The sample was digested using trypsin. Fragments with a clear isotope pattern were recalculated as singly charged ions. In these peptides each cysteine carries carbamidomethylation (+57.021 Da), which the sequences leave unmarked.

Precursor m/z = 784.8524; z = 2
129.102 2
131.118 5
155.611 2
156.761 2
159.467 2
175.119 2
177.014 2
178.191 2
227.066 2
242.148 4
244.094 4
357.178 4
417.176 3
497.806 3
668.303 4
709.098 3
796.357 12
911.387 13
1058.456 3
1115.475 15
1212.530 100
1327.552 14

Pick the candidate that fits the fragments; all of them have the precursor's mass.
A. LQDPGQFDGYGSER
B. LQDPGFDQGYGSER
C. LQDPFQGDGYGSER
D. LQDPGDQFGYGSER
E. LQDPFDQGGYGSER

LQDPGFDQGYGSER (B). b and y ion matches: 8 for A, 10 for B, 7 for C, 8 for D and 7 for E.

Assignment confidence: 99%
Peak labels: y11 = 1212.530; y10 = 1115.475; y12 = 1327.552; y8 = 911.387; y7 = 796.357; b3 = 357.178; y6 = 668.303; b2 = 242.148; int(QD) = 244.094; y9 = 1058.456; int(DPGF) = 417.176; y1 = 175.119